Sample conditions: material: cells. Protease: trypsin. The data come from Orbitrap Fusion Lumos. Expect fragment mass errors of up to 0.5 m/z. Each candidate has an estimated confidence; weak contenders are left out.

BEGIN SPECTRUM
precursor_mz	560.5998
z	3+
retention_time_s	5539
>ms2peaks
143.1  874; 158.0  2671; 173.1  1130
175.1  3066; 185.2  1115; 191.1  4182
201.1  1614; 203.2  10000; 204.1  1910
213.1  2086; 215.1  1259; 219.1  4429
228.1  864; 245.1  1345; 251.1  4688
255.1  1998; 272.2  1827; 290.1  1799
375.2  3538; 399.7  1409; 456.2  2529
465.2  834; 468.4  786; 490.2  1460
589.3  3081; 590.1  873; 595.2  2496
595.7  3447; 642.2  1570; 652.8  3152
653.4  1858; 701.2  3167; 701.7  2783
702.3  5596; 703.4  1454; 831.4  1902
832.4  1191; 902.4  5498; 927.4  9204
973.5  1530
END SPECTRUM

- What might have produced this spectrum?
  FMPDFDERGELAPR (prob. 99%)

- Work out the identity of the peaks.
  927.4 -> y8, 251.1 -> a2, 595.7 -> y10(2+), 701.2 -> y12(2+), 652.8 -> y11(2+), 175.1 -> y1, 158.0 -> y1-NH3, 456.2 -> y4, 255.1 -> y2-NH3, 272.2 -> y2, 642.2 -> y6, 399.7 -> y7(2+), 468.4 -> y12(3+)

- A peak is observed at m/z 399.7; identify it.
  m/z 399.7: y7(2+), the last 7 residues (RGELAPR), charge 2+.

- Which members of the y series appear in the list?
  y1, y2, y4, y6, y7, y8, y10, y11 and y12.